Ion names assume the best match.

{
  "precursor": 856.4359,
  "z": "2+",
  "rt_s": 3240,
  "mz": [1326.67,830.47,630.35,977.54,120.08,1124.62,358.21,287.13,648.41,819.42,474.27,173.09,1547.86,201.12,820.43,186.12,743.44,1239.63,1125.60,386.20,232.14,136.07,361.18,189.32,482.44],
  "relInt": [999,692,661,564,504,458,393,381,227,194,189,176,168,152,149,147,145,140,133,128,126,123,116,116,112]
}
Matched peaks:
* 232.14 = y2
* 361.18 = y3
* 474.27 = y4
* 630.35 = y6
* 743.44 = y7
* 830.47 = y8
* 977.54 = y9
* 1124.62 = y10
* 1239.63 = y11
* 1326.67 = y12
* 173.09 = b2
* 287.13 = b4
* 386.20 = b5
* 358.21 = a5
* 201.12 = int(SI)
* 120.08 = F immonium
Possible sequences:
1) TAGGVSDFFSIGVLEGR: 99%
PTMs: none; Formula: C76H118N20O25; Precursor neutral mass: 1710.857 Da; Residues the ladder does not order: T1-A2, G12-V13, G16-R17

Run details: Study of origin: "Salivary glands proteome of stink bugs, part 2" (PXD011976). The biological source of the sample is Nezara viridula. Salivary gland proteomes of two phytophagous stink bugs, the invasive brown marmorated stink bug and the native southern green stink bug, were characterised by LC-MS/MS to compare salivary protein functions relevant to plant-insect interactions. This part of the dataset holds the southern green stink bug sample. Salivary glands from four mature females dissected, crushed and sonicated in extraction buffer; reduced, alkylated, cleaned up with a 2D Clean-Up Kit, digested in solution with trypsin; LC-MS/MS on Q Exactive Plus, positive ion mode. Cleaved with trypsin. The measurements were made on Q Exactive Plus.